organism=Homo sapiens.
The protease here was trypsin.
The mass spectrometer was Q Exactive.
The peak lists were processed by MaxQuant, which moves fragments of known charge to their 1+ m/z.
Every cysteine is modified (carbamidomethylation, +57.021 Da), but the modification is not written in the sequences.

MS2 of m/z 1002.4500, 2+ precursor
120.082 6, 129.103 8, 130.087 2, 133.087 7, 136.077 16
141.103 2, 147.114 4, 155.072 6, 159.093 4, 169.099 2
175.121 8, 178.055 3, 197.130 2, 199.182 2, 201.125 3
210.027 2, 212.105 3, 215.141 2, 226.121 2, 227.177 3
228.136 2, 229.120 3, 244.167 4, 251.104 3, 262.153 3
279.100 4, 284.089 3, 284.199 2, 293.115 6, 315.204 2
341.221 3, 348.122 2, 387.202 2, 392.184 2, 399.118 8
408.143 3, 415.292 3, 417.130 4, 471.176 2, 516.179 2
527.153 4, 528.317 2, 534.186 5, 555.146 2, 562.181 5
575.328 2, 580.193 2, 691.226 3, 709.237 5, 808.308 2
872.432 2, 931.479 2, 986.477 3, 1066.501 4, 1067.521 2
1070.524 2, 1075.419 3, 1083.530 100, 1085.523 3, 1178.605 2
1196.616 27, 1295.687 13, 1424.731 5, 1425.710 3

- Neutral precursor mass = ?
  2002.885 Da, calculated as (m/z − 1.00728) × 2.

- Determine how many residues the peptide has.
  17 amino acid residues.

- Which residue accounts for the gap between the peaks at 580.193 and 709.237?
  Peak-to-peak difference 129.044; matches glutamate (E), residue mass 129.043.

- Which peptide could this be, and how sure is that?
  EGDDYEVIPNSNFYVSR
Match probability: 0.99
Runners-up: n/a

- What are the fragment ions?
  120.082	immonium F
136.077	immonium Y
175.121	y1
201.125	int EV-CO
212.105	int PN
229.120	int EV
251.104	int DY-CO
262.153	y2
279.100	int DY
284.089	b3-H2O
293.115	int YE
392.184	int YEV
399.118	b4-H2O
408.143	int DYE
417.130	b4
562.181	b5-H2O
580.193	b5
691.226	b6-H2O
709.237	b6
808.308	b7
872.432	y7
986.477	y8
1066.501	y9-NH3
1083.530	y9
1178.605	y10-H2O
1196.616	y10
1295.687	y11
1424.731	y12

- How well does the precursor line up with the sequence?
  The calculated m/z is 1002.4527, so the error is -2.7 ppm.

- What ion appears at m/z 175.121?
  The peak at m/z 175.121 belongs to y1, i.e. the last residue (R), charge 1+.

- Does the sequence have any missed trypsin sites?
  It has none.